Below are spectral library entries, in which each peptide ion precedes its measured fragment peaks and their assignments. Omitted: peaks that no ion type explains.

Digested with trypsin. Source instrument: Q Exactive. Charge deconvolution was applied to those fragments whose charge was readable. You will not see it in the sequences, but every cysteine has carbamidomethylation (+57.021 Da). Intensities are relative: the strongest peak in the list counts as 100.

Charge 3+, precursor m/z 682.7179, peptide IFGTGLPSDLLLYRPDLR
120.08 : 40 imm(F)
136.08 : 2 imm(Y)
175.12 : 13 y1
198.09 : 4 int. GTG-18
205.10 : 2 int. FG
216.10 : 1 int. GTG
233.16 : 36 a2
261.16 : 9 b2
271.18 : 2 y2-17
288.20 : 100 y2
300.12 : 3 int. PSD
318.18 : 3 b3
413.20 : 4 int. LPSD
458.24 : 1 b5-18
785.94 : 2 y13^2+
786.45 : 3 y13^2+ isotope
884.98 : 3 y16-17^2+
958.52 : 3 y17-17^2+
1158.70 : 19 y9
1457.81 : 49 y12
1627.91 : 11 y14
1785.98 : 55 y16
1933.05 : 11 y17
P(correct): 0.99